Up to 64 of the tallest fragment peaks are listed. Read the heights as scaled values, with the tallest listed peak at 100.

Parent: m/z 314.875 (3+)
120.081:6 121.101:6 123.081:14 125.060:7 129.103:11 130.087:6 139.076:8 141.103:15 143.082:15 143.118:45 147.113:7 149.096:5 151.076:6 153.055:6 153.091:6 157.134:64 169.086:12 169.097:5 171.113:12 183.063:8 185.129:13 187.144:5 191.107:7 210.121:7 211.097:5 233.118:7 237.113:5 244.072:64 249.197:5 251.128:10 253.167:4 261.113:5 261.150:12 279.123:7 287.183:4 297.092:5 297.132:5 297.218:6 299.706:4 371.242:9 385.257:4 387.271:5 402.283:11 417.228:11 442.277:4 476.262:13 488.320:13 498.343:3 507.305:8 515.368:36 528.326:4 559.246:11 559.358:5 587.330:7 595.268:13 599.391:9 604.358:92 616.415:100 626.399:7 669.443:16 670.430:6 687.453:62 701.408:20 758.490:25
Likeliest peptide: ALAATLRVK
Assignment confidence: secure
Other contenders: none in contention
Calculated monoisotopic mass: 941.6022 Da; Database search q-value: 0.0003; Protein: Trophinin (TRO, Q12816); Protein positions: 330-338; Organism: Homo sapiens; Observed mass: 941.603 Da; Order not shown by the fragments: A1-L2, R7-V8
Interpreted peaks: 129.103 -> y1-H2O | 130.087 -> y1-NH3 | 143.082 -> internal AA | 147.113 -> y1 | 157.134 -> a2 | 185.129 -> b2 | 299.706 -> y5-H2O²⁺ | 371.242 -> internal TLR | 385.257 -> y3-NH3 | 402.283 -> y3 | 442.277 -> internal ATLR | 498.343 -> y4-NH3 | 515.368 -> y4 | 599.391 -> y5-NH3 | 616.415 -> y5 | 669.443 -> y6-H2O | 670.430 -> y6-NH3 | 687.453 -> y6 | 758.490 -> y7

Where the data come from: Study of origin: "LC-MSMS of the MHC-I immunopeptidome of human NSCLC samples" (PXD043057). Sample species: Homo sapiens. Sample conditions: material: lung tumor tissue; clinical group: non-small cell lung carcinoma; extract: MHC class I immunoprecipitation (W6/32), eluted peptides. No protease was used to prepare these peptides. Spectra from orbitrap.